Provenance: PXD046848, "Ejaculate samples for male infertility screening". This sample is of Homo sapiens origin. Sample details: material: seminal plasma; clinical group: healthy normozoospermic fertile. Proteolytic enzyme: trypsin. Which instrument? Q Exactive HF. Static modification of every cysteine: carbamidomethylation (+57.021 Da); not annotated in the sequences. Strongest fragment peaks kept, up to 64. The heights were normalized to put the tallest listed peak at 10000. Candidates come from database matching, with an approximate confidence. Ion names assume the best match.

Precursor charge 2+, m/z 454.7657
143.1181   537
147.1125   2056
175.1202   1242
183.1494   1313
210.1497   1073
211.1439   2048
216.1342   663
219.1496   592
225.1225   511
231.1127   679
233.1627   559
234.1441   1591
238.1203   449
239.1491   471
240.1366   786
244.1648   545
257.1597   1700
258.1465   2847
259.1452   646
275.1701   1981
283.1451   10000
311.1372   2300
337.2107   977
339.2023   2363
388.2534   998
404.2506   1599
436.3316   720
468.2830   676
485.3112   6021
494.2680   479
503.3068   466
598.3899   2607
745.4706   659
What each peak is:
* 147.1125 = y1+
* 275.1701 = y2+
* 388.2534 = y3+
* 485.3112 = y4+
* 598.3899 = y5+
* 311.1372 = b2+
* 257.1597 = y2-H2O+
* 258.1465 = y2-NH3+
* 468.2830 = y4-NH3+
* 283.1451 = a2+
* 183.1494 = int(LP-CO)
* 211.1439 = int(LP)
* 339.2023 = int(PLQ)
Proposed sequence: YFLPLQK (very high)
Modifications: none; Molecular formula: C46H69N9O10; Bonds covered: 5 of 6; Protein: Protein DOP1B (DOP1B, Q9Y3R5); Location: 132-138; Order not shown by the fragments: Y1-F2